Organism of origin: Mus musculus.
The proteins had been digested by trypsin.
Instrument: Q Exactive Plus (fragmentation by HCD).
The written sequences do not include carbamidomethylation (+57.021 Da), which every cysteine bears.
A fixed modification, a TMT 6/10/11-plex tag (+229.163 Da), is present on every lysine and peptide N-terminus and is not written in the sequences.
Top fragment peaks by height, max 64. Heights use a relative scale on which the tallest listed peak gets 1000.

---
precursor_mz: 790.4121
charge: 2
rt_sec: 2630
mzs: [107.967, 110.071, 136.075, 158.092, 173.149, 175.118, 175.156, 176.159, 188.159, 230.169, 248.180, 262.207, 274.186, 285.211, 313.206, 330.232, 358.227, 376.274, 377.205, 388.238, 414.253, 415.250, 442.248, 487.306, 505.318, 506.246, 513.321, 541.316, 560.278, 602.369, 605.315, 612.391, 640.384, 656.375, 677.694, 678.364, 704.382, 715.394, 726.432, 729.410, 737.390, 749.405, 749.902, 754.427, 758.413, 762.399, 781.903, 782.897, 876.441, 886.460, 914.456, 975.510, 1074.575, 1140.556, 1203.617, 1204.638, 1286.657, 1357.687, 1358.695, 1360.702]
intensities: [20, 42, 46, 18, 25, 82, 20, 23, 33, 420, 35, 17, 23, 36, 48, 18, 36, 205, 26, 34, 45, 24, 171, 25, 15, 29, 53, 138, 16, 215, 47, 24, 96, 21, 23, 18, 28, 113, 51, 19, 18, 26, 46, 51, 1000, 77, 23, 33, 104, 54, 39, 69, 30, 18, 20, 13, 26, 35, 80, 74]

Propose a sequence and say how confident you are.
M[Oxidation]EVVNCPEK, 99%

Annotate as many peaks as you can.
{"y1+": 376.27, "y2+": 505.32, "y3+": 602.37, "y4+": 762.40, "y5+": 876.44, "y6+": 975.51, "y7+": 1074.58, "y8+": 1203.62, "b1+": 377.21, "b2+": 506.25, "b3+": 605.32, "b4+": 704.38, "y2-H2O+": 487.31, "b2-CH4SO+": 442.25, "b3-CH4SO+": 541.32, "b4-CH4SO+": 640.38, "b5-CH4SO+": 754.43, "b6-CH4SO+": 914.46, "b8-CH4SO+": 1140.56, "parent-CH4SO++": 758.41, "parent-NH3++": 781.90, "intact tag": 230.17}

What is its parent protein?
T-cell surface antigen CD2 (Cd2, P08920), residues 192 to 200.